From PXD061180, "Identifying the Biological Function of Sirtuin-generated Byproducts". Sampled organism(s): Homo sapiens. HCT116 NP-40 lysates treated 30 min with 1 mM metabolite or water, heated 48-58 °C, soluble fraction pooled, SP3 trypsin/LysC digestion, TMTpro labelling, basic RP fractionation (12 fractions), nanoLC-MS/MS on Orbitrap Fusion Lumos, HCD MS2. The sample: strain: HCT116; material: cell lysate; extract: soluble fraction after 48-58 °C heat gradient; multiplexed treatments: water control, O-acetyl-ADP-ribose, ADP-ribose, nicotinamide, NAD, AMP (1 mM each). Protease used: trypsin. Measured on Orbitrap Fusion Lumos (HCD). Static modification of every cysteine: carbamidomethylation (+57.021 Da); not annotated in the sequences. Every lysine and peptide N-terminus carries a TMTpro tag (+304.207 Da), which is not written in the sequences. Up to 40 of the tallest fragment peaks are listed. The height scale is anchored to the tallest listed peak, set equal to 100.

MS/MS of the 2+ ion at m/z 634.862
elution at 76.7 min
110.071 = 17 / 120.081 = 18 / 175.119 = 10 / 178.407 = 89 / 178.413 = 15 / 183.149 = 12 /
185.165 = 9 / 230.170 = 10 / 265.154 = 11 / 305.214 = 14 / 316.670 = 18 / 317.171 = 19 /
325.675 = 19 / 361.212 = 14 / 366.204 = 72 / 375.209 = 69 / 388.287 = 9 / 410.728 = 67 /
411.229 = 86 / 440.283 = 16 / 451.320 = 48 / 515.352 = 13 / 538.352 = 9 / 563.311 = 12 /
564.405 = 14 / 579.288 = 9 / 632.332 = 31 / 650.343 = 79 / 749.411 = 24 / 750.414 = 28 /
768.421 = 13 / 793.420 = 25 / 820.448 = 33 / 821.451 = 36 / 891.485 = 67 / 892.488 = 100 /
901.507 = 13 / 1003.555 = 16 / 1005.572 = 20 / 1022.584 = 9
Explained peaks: 265.154 y2, 563.311 b3, 650.343 b4, 749.411 b5, 820.448 b6, 891.485 b7, 632.332 b4-H2O, 120.081 imm(F), 305.214 tag ion
Top candidate: SGNSVAALVF
Posterior probability: 0.85
Other candidates: SNGSVAALVF (prob. 0.15)
These differ by one swap of neighbours.
Mods: only the fixed ones | Formula: C51[13C]7H94N12[15N]2O17 | Calculated monoisotopic mass: 1267.7097 Da | Backbone bonds with an ion: 6 of 9 | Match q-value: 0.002 | Protein match: EEF1A lysine methyltransferase 2 (EEF1AKMT2, Q5JPI9) | Observed mass: 1267.709 Da